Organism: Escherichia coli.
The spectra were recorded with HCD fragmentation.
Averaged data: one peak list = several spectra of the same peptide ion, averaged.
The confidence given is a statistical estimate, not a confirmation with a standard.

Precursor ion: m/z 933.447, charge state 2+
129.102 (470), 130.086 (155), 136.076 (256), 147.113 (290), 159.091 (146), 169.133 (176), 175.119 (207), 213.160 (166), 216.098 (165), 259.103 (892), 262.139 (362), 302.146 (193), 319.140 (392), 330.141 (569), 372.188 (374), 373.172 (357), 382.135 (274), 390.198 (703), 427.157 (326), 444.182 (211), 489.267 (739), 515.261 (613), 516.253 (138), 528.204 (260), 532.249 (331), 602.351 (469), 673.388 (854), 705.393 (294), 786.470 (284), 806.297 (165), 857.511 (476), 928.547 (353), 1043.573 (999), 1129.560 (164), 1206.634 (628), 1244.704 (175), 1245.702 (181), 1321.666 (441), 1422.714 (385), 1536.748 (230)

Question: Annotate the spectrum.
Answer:
* 147.113 = y1
* 262.139 = y2
* 390.198 = y3
* 489.267 = y4
* 602.351 = y5
* 673.388 = y6
* 786.470 = y7
* 857.511 = y8
* 928.547 = y9
* 1043.573 = y10
* 1206.634 = y11
* 1321.666 = y12
* 1422.714 = y13
* 1536.748 = y14
* 259.103 = b3
* 330.141 = b4
* 444.182 = b5
* 129.102 = y1-H2O
* 130.086 = y1-NH3
* 372.188 = y3-H2O
* 373.172 = y3-NH3
* 427.157 = b5-NH3
* 528.204 = b6-NH3
* 806.297 = b8-NH3
* 302.146 = a4
* 213.160 = int. LV
* 216.098 = int. NT
* 136.076 = immonium Y

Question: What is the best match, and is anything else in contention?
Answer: SGNANTDYN(+0.98)AAIALVQDK (confident)

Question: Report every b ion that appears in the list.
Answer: b3, b4 and b5.

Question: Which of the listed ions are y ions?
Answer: y1, y2, y3, y4, y5, y6, y7, y8, y9, y10, y11, y12, y13 and y14.

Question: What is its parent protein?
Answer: Cell division coordinator CpoB (cpoB, P45955), residues 139 to 156.

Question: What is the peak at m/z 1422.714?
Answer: The peak at m/z 1422.714 is the ion y13, which here means the last 13 residues (TDYNAAIALVQDK), charge 1+.